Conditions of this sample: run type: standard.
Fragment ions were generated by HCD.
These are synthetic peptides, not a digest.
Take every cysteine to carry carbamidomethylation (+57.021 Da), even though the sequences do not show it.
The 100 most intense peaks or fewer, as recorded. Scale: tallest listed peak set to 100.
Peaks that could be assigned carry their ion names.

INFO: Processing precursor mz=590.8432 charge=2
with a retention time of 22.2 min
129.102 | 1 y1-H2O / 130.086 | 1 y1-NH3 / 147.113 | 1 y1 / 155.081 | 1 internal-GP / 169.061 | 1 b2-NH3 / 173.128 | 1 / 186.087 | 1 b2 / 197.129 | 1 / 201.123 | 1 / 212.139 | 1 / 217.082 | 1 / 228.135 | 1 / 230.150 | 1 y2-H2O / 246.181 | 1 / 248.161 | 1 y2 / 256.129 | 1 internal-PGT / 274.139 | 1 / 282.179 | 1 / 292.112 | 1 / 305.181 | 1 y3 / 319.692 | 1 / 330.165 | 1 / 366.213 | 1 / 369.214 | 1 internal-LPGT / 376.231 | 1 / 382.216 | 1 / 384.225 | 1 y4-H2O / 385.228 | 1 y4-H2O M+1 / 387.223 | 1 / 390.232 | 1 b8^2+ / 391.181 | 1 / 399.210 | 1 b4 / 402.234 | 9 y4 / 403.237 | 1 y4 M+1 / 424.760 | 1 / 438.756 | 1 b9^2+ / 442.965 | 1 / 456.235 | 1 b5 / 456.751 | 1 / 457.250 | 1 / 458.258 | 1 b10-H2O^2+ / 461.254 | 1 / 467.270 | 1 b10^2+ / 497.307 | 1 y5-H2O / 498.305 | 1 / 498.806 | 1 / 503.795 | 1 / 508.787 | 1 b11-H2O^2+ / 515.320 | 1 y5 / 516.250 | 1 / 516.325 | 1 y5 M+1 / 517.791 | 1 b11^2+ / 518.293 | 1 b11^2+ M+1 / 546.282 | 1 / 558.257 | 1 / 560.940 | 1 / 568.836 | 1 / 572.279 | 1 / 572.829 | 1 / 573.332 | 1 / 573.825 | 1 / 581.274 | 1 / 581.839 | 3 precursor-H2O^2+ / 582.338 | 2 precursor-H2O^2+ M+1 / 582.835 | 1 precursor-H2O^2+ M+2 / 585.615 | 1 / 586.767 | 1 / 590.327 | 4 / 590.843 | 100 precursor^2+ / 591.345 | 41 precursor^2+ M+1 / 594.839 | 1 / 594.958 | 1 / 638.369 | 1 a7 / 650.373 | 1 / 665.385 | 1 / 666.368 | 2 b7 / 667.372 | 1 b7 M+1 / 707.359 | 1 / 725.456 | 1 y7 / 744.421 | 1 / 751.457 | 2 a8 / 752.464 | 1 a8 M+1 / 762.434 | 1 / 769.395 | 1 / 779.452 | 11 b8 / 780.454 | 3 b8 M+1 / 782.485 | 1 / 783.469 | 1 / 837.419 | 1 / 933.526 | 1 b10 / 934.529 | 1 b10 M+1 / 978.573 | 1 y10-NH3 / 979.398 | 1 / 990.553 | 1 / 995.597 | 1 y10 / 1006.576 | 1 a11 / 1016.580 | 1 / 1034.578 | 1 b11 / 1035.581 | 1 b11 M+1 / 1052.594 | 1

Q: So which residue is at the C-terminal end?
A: Lysine (K)

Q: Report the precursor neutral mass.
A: 1179.672 Da, calculated as (m/z − 1.00728) × 2.

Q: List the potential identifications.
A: GQGRGPILPGTK - high

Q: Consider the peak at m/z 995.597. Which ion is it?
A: The ion y10 accounts for m/z 995.597: the last 10 residues (GRGPILPGTK), charge 1+.

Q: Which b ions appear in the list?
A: b2, b4, b5, b7, b8, b9, b10 and b11.